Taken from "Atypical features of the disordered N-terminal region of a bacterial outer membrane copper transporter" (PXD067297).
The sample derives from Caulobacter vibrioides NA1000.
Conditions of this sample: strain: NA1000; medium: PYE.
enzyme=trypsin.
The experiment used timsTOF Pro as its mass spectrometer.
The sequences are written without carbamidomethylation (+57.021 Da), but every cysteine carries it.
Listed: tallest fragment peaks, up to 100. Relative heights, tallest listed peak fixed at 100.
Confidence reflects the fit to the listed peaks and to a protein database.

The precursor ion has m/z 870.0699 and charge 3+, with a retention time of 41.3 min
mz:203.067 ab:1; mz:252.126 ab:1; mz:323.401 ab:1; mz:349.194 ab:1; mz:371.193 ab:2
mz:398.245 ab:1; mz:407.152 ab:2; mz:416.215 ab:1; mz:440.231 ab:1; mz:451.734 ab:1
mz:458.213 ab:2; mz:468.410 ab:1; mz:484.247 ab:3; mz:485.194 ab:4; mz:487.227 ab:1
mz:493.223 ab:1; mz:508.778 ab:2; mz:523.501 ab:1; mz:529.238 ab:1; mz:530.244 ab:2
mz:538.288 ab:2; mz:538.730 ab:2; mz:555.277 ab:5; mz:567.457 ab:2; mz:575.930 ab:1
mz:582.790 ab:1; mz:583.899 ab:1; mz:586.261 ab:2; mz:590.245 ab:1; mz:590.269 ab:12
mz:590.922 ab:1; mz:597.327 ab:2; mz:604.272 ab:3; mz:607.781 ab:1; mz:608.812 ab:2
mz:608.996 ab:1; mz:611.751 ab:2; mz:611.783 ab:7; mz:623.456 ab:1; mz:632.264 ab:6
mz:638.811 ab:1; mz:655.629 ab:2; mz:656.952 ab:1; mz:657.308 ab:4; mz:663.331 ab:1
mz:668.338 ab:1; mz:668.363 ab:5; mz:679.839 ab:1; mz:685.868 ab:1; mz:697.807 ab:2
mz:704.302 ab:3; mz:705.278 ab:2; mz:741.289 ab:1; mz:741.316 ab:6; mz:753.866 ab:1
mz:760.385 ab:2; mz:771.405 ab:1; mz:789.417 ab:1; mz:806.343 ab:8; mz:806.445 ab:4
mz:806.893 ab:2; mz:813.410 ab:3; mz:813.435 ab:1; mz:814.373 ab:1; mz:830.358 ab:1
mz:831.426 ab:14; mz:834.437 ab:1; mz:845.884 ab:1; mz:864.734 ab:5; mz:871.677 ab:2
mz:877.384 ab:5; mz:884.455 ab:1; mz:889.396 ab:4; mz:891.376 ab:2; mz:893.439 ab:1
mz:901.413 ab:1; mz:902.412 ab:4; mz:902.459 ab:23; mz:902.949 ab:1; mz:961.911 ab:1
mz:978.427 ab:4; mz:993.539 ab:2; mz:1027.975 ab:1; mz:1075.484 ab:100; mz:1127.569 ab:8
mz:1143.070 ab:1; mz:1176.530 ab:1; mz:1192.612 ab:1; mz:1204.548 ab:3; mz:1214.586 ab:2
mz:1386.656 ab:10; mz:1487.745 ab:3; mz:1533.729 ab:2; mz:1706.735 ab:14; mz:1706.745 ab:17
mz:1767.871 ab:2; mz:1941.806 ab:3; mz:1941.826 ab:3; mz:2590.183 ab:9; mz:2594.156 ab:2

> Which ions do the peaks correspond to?
493.22 y4+ | 590.27 y5+ | 806.34 y7+ | 877.38 y8+ | 978.43 y9+ | 1075.48 y10+ | 611.78 y11++ | 697.81 y13++ | 741.32 y14++ | 1706.75 y16+ | 889.40 y17++ | 555.28 b6+ | 668.36 b7+ | 831.43 b8+ | 902.46 b9+ | 1127.57 b11+ | 1214.59 b12+ | 1386.66 b14+ | 1533.73 b15+ | 529.24 y10-H2O++ | 1204.55 y11-H2O+ | 961.91 y18-H2O++ | 813.41 b8-H2O+ | 884.46 b9-H2O+ | 203.07 int SN[+0.9840] | 371.19 int PTAT | 597.33 int PSIGEL | 632.26 int PQSN[+0.9840]GF

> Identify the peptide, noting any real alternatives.
APSIGELYAPQSN[+0.9840]GFPTATDPCSAR
Confidence: strong, 95%
Alternatives: none

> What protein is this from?
TonB-dependent receptor (CCNA_02910, A0A0H3CBS1), residues 652 to 676.

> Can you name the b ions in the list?
b6, b7, b8, b9, b11, b12, b14 and b15.

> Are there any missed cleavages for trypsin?
Missed cleavages: none.

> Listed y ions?
y4, y5, y7, y8, y9, y10, y11, y13, y14, y16 and y17.